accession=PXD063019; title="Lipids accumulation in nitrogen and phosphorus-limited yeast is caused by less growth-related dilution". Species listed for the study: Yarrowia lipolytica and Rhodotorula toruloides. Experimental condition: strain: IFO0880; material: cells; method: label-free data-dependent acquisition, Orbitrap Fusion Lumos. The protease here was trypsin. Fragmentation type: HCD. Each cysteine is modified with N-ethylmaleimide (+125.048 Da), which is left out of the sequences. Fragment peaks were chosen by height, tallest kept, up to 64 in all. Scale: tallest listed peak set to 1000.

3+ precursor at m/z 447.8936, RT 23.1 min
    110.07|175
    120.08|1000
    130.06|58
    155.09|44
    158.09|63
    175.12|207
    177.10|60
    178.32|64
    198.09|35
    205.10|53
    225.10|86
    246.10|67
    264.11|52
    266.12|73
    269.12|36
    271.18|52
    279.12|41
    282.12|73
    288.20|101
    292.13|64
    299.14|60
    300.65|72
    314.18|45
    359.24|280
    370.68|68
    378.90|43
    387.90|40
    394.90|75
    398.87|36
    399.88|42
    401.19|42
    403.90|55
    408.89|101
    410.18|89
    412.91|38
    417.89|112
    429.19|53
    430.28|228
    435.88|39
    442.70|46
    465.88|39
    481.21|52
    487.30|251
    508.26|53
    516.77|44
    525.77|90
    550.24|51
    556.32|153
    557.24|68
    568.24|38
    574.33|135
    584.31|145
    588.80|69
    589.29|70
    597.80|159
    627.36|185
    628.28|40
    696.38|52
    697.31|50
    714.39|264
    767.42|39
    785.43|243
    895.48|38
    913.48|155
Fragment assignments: 110.07 (imm H); 120.08 (imm F); 158.09 (y1-NH3); 175.12 (y1); 177.10 (a2); 198.09 (internal AS[Dehydrated]G); 205.10 (b2); 225.10 (internal SH); 264.11 (internal GSH-H2O); 266.12 (internal HQ); 269.12 (internal AS[Dehydrated]GA); 271.18 (y2-NH3); 279.12 (b5^2+); 282.12 (internal GSH); 288.20 (y2); 314.18 (y7^2+); 359.24 (y3); 398.87 (y13^3+); 401.19 (a4); 410.18 (internal GSHQ); 429.19 (b4); 430.28 (y4); 487.30 (y5); 516.77 (y11-H2O^2+); 525.77 (y11^2+); 556.32 (y6); 557.24 (b5); 588.80 (y13-H2O^2+); 589.29 (y13-NH3^2+); 597.80 (y13^2+); 627.36 (y7); 696.38 (y8-H2O); 697.31 (b7-H2O); 714.39 (y8); 767.42 (y9-H2O); 785.43 (y9); 895.48 (y10-H2O); 913.48 (y10)
Top hit: FGSHQASAS[Dehydrated]GAALR (0.80); or FGSHQAS[Dehydrated]ASGAALR (0.05)
The peaks do not settle the modification site.